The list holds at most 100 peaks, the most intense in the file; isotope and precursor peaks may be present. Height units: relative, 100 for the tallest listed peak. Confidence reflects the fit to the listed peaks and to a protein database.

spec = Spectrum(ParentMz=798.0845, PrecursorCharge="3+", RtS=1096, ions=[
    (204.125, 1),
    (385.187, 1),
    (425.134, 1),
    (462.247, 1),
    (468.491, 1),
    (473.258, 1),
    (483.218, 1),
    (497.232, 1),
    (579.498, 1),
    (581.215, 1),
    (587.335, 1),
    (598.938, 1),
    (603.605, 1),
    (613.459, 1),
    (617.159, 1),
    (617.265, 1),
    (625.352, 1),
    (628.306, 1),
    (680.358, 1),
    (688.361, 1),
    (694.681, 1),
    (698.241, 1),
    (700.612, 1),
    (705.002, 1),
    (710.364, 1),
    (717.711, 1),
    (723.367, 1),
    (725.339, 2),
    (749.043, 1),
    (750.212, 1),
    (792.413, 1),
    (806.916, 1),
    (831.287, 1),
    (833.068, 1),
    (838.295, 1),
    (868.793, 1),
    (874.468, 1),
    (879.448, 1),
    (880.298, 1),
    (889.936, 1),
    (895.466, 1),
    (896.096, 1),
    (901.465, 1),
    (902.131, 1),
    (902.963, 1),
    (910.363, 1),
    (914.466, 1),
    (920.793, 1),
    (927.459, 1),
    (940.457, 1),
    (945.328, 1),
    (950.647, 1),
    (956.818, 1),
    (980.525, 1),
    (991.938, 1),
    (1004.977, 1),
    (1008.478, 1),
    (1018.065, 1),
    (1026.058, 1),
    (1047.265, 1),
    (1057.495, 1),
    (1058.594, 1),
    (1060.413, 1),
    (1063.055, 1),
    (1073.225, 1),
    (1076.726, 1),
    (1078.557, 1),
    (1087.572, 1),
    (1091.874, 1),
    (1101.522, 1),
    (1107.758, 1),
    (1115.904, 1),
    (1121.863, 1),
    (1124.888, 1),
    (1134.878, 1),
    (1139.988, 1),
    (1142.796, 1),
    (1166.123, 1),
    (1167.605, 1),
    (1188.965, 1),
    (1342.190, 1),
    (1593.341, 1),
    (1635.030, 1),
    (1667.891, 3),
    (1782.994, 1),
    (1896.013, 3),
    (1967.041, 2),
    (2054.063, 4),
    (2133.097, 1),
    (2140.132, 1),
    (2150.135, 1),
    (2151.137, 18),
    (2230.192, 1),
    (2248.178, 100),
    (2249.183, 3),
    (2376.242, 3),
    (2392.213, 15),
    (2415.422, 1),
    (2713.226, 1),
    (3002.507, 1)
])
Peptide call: GSPPSADLPSLQPSRSIDERLLG, probability 0.90
Molecular formula: C102H170N30O36 | Monoisotopic mass: 2391.2394 Da | Explained intensity: 77% | Bond coverage: 7 of 22 | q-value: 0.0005 | Order taken from the database: G1-S2, D7-L8, P9-S14, R15-G23
Identified fragments: 2248.178 y21 | 2151.137 y20 | 2392.213 parent | 2054.063 y19 | 1896.013 y17 | 2249.183 y21+i | 1667.891 y15 | 1967.041 y18 | 725.339 b8 | 792.413 parent-NH3^3 | 2230.192 y21-H2O | 2133.097 y20-H2O | 717.711 y20^3 | 497.232 b6 | 1058.594 y9

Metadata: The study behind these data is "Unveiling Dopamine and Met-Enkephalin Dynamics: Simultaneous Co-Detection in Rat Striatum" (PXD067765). The origin of the sample is Rattus norvegicus. Conditions of this sample: material: striatal slice releasate; extract: C18 microbead capture. The peptides were not produced by a protease digestion step. The instrument was timsTOF Pro 2.